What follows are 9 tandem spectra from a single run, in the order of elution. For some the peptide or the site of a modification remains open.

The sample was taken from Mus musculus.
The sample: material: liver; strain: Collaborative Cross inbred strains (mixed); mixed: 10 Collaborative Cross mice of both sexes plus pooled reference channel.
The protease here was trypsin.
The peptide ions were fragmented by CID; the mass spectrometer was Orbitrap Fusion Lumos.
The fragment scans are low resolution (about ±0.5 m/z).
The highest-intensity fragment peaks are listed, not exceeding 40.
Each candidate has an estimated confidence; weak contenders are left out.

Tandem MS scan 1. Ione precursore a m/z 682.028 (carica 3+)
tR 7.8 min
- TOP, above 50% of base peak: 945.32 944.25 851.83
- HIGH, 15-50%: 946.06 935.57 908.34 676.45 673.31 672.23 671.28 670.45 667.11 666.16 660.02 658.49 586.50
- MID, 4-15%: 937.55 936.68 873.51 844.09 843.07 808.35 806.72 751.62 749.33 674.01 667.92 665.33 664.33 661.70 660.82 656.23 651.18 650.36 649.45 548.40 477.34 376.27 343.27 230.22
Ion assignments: nothing assigned
First choice: no peptide assigned
Measured neutral mass: 2043.062 Da

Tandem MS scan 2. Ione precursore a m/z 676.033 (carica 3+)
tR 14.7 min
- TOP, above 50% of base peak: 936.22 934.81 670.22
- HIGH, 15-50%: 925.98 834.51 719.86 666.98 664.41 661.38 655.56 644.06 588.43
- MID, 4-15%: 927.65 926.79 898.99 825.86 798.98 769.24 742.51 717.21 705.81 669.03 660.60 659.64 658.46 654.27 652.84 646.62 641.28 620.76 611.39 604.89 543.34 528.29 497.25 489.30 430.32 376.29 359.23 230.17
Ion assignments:
376.29 y1
489.30 y2
588.43 y3
666.98 y10 2+
742.51 y11 2+
798.98 y12 2+
834.51 y13 2+
430.32 b2
543.34 b3
497.25 b7 2+
604.89 b9 2+
655.56 b10 2+
719.86 b11 2+
769.24 b12 2+
670.22 precursor-H2O 3+
First choice: [TMT6plex]-EALENANTNTEVLK[TMT6plex] + a sodium ion in place of a proton (+21.982 Da) (site open) [probable, 90%]
Protein match: Charged multivesicular body protein 4b (Chmp4b, Q9D8B3)
Measured neutral mass: 2025.077 Da

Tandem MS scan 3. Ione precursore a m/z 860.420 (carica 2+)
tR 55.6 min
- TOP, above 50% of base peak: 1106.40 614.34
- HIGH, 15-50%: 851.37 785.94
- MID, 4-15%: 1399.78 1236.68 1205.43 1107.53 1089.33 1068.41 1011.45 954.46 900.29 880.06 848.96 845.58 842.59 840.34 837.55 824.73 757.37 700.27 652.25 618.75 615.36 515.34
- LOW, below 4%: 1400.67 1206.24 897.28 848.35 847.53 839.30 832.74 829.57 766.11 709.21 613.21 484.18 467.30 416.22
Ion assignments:
484.18 y4
652.25 y6
709.21 y7
766.11 y8
1106.40 y12
1205.43 y13
416.22 b1
515.34 b2
614.34 b3
840.34 b5
897.28 b6
954.46 b7
1011.45 b8
1068.41 b9
1236.68 b11
1399.78 b12
1089.33 y12-NH3
851.37 precursor-H2O 2+
615.36 b3 isotope
1107.53 y12 isotope
1206.24 y13 isotope
1400.67 b12 isotope
First choice: [TMT6plex]-WVVPEGGGGPAYNGM [confident, 99%]
Bond coverage: 10 of 14
Protein match: Electron transfer flavoprotein-ubiquinone oxidoreductase, mitochondrial (Etfdh, Q921G7)
Measured neutral mass: 1718.825 Da

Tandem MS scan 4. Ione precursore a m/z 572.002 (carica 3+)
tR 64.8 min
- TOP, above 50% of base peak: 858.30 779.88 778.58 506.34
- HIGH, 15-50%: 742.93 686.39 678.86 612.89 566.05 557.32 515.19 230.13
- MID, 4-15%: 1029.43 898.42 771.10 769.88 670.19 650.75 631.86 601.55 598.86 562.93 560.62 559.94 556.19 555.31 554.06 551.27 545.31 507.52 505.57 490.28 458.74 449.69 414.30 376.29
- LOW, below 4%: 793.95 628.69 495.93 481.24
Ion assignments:
376.29 y1
490.28 y2
1029.43 y7
515.19 y7 2+
601.55 y9 2+
650.75 y10 2+
686.39 y11 2+
414.30 b2
612.89 b10 2+
670.19 b11 2+
506.34 y7-H2O 2+
First choice: [TMT6plex]-LAVATFAGIENK[TMT6plex], carrying a sodium ion in place of a proton (+21.982 Da) at an undetermined site [probable, 90%]
Protein match: Electrogenic aspartate/glutamate antiporter SLC25A13, mitochondrial (Slc25a13, Q9QXX4)
Measured neutral mass: 1712.984 Da

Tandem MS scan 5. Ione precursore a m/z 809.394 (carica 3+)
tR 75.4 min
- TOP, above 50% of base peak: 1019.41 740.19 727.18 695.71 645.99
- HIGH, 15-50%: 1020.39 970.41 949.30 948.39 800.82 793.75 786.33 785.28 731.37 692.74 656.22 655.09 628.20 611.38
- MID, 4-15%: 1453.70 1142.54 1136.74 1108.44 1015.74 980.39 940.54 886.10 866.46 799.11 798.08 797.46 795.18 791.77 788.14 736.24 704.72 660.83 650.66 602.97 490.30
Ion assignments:
785.28 y6
948.39 y7
1019.41 y8
866.46 b5
490.30 b6 2+
611.38 b8 2+
655.09 b9 2+
704.72 b10 2+
740.19 b11 2+
886.10 b13 2+
1015.74 b15 2+
645.99 b9-H2O 2+
949.30 y7 isotope
1020.39 y8 isotope
First choice: [TMT6plex]-YWASELQNSVAYEC[Carbamidomethyl]VQLH [probable, 90%]
Bond coverage: 9 of 17
Protein match: Long-chain specific acyl-CoA dehydrogenase, mitochondrial (Acadl, P51174)
Measured neutral mass: 2425.160 Da

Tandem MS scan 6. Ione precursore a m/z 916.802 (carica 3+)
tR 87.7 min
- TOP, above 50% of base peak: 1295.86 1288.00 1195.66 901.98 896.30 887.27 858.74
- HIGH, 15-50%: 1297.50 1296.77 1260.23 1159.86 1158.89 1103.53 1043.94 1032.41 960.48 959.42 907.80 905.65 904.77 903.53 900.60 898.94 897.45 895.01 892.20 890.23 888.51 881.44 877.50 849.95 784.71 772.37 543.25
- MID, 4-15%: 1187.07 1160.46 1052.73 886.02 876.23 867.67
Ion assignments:
959.42 y8
858.74 y14 2+
1052.73 y17 2+
1103.53 y18 2+
543.25 b3
772.37 b5
903.53 b6
1032.41 b7
1160.46 b8
895.01 b13 2+
1158.89 b18 2+
886.02 b13-H2O 2+
960.48 y8 isotope
First choice: [TMT6plex]-EALTQMEQNIMNRPLSVMQER as its M+1 isotope [probable, 90%] / [TMT6plex]-EALTQMEQNIMN[Deamidated]RPLSVMQER [unlikely, 5%]
The 1 Da shift has two readings: isotope or deamidation.
Bond coverage: 8 of 20
Protein match: Cytochrome P450 2J6 (Cyp2j6, O54750)
Measured neutral mass: 2747.384 Da (M+1 peak)

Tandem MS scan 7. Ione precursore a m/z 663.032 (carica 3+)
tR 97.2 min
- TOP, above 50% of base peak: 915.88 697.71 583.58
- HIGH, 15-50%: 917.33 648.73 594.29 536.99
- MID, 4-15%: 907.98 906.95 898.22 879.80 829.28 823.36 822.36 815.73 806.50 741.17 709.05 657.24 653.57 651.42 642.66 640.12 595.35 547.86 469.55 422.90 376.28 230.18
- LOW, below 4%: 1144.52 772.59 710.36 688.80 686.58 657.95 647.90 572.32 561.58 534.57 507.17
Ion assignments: nothing assigned
First choice: no confident match
Measured neutral mass: 1986.074 Da

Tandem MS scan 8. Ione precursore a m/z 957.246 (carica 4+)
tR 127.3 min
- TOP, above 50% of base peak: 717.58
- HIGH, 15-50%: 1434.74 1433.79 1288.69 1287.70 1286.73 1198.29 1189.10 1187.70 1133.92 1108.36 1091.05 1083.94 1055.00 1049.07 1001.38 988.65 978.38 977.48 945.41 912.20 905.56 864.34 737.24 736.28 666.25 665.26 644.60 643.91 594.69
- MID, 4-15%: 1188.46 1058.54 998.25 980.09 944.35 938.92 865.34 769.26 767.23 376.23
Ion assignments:
376.23 y1
665.26 y3
736.28 y4
864.34 y5
977.48 y6
945.41 b8
1058.54 b9
1187.70 b10
1286.73 b11
643.91 b11 2+
1433.79 b12
1083.94 b19 2+
988.65 y16-H2O 2+
666.25 y3 isotope
865.34 y5 isotope
978.38 y6 isotope
1287.70 b11 isotope
1434.74 b12 isotope
First choice: [TMT6plex]-TGTAASNLIEVFVDGQSVM[Oxidation]VEPGTTVLQAC[Carbamidomethyl]EK[TMT6plex] [likely, 80%] / [TMT6plex]-TGTAASNLIEVFVDGQSVMVEP[Oxidation]GTTVLQAC[Carbamidomethyl]EK[TMT6plex] [unlikely, 5%]
Positional isomers that this scan does not fully resolve.
Protein match: NADH-ubiquinone oxidoreductase 75 kDa subunit, mitochondrial (Ndufs1, Q91VD9)
Measured neutral mass: 3824.955 Da

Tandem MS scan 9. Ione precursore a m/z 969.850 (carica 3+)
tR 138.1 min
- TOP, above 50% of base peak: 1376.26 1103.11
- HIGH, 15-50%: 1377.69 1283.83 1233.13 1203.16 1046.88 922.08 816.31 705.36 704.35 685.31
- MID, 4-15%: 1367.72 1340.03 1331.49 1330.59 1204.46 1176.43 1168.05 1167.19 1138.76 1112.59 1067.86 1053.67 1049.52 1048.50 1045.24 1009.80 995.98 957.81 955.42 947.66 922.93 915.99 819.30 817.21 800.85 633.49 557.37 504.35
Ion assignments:
504.35 y3
633.49 y4
704.35 y5
819.30 y6
1330.59 y11
1046.88 y17 2+
557.37 b3
685.31 b4
816.31 b5
1204.46 b8
922.08 b14 2+
1045.24 b16 2+
1167.19 y19-H2O 2+
1048.50 y8-NH3 or a7
1176.43 y19 2+ or a8
705.36 y5 isotope
817.21 b5 isotope
First choice: [TMT6plex]-LTLQMPYQLFIGGEFVDAEGAK[TMT6plex] plus a sodium ion in place of a proton (+21.982 Da), site not determined [possible, 40%]
Measured neutral mass: 2906.528 Da